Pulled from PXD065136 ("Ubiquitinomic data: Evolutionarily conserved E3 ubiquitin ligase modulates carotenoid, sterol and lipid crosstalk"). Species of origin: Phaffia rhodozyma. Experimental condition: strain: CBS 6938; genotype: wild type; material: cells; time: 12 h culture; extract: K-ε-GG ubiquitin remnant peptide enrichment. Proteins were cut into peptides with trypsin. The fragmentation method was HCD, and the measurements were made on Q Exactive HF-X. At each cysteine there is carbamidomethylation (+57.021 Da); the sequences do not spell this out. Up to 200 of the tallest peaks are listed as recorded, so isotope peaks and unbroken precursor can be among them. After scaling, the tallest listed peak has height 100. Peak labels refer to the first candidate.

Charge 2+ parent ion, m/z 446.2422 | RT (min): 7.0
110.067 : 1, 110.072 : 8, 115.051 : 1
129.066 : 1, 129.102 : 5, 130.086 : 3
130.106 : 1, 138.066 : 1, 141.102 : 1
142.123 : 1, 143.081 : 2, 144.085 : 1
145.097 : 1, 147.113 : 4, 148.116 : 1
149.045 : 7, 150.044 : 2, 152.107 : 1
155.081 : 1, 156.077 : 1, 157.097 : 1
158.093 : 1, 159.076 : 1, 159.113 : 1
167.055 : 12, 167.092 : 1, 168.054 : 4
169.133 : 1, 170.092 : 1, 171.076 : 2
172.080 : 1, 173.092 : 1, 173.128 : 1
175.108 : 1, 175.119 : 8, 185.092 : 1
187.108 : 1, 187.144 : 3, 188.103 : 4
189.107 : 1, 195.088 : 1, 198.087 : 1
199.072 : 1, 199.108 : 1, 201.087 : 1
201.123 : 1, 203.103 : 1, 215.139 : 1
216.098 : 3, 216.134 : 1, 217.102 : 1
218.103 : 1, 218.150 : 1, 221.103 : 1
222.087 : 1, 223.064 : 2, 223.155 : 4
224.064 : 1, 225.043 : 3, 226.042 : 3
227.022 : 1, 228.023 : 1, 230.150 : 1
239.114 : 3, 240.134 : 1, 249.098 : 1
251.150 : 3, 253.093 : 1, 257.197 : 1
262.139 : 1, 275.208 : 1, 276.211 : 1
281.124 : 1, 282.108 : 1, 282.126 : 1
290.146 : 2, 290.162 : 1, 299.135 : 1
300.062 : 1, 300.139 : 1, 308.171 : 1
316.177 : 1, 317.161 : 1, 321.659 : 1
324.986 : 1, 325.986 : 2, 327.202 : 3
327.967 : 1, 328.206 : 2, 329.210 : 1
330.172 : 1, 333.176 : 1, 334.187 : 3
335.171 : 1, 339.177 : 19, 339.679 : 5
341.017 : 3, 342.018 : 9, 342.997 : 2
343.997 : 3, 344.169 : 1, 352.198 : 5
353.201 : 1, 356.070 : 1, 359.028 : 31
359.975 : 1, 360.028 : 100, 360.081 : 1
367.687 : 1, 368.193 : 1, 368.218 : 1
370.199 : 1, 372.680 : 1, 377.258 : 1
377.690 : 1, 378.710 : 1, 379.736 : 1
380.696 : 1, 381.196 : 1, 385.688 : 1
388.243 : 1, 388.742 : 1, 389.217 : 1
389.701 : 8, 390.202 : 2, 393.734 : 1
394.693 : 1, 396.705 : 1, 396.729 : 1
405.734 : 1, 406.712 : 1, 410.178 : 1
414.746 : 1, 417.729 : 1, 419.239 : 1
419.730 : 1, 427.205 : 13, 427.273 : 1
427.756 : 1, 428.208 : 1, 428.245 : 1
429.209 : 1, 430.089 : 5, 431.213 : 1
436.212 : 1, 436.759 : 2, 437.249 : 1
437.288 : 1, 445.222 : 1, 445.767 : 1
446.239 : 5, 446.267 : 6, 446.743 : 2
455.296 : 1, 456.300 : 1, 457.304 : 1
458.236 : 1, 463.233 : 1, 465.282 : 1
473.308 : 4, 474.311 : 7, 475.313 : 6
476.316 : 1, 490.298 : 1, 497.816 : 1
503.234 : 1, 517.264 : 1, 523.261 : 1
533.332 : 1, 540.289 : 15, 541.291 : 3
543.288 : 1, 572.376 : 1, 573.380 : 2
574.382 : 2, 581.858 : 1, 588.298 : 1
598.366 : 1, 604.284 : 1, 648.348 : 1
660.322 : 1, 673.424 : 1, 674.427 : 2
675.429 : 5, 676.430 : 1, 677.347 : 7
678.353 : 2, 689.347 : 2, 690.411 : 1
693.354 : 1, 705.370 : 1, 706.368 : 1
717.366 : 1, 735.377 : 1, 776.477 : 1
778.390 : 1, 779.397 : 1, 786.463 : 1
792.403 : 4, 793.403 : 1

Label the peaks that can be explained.
imm H (110.072); y1-17 (158.093); y1 (175.119); a2 (187.144); b2 (215.139); y2 (290.146); y5-18^2 (330.172); b3-18 (334.187); y5^2 (339.177); y5^2 M+1 (339.679); b3 (352.198); b3 M+1 (353.201); y6-18^2 (380.696); y6-18^2 M+1 (381.196); y6^2 (389.701); y6^2 M+1 (390.202); y3-17 (410.178); y3 (427.205); y3 M+1 (428.208); y3 M+2 (429.209); a4 (437.288); b4 (465.282); internal-HIHD (503.234); y4-17 (523.261); y4 (540.289); y4 M+1 (541.291); y5-17 (660.322); y5 (677.347); y5 M+1 (678.353); b6 (717.366); y6 (778.390); y6 M+1 (779.397)

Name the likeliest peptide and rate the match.
LTHIHDR
Reliability: 99%